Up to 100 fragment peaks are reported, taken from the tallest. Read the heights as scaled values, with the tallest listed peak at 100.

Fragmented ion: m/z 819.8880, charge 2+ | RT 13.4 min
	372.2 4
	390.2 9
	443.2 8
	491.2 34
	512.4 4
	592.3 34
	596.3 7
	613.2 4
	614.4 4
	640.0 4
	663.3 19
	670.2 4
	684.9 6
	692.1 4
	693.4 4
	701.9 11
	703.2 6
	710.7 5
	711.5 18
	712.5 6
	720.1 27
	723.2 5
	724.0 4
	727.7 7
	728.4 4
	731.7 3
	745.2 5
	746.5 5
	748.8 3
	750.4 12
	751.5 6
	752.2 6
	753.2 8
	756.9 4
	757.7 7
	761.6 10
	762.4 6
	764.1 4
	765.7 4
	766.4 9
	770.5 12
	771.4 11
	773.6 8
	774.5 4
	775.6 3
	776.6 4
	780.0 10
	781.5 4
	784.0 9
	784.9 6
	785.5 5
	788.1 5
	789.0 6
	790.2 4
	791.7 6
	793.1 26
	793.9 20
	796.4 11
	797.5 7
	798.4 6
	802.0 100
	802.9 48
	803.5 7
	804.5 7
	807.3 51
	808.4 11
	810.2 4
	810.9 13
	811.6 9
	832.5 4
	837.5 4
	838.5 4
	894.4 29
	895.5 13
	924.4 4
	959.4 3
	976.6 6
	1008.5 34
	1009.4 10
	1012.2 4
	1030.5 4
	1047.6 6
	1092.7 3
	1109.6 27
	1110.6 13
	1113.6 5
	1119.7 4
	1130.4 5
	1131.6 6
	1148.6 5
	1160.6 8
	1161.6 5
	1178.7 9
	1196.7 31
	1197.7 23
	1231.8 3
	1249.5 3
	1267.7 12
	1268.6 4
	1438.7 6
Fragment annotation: y3 390.2; y4 491.2; y5 592.3; y6 663.3; y7 750.4; y8 807.3; y9 894.4; y10 1008.5; y11 1109.6; y12 1196.7; y13 1267.7; y15 1438.7; y15++ 720.1; y16++ 770.5; b5 443.2; b9 832.5; b11 976.6; b12 1047.6; b13 1148.6; b7-H2O 613.2; b7-NH3 614.4; b8-NH3 728.4; b11-NH3 959.4; b12-NH3 1030.5; b13-H2O 1130.4; precursor-H2O++ 810.9; y7 isotope 751.5; y8 isotope 808.4; y9 isotope 895.5; y10 isotope 1009.4; y11 isotope 1110.6; y12 isotope 1197.7; y13 isotope 1268.6
Assignment: VTGNASTNSGSATTTNR (0.99)
Monoisotopic mass: 1637.7605 Da; Precursor mass error: +0.6 ppm; Cleavages seen: 13 of 16; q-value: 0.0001; Neutral mass: 1637.761 Da; Residues the ladder does not order: G3-N4, T15-R17

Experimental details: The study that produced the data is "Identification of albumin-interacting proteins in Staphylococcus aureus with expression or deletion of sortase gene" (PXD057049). The biological material was derived from Staphylococcus aureus. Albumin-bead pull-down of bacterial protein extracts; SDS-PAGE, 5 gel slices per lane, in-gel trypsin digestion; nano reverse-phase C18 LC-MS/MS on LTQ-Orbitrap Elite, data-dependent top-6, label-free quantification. Experimental condition: genotype: wild type; treatment: albumin bait; extract: albumin pull-down. Proteolytic enzyme: trypsin. Fragment spectra were generated by CID and measured on LTQ Orbitrap Elite. Expect fragment mass errors of up to 0.5 m/z.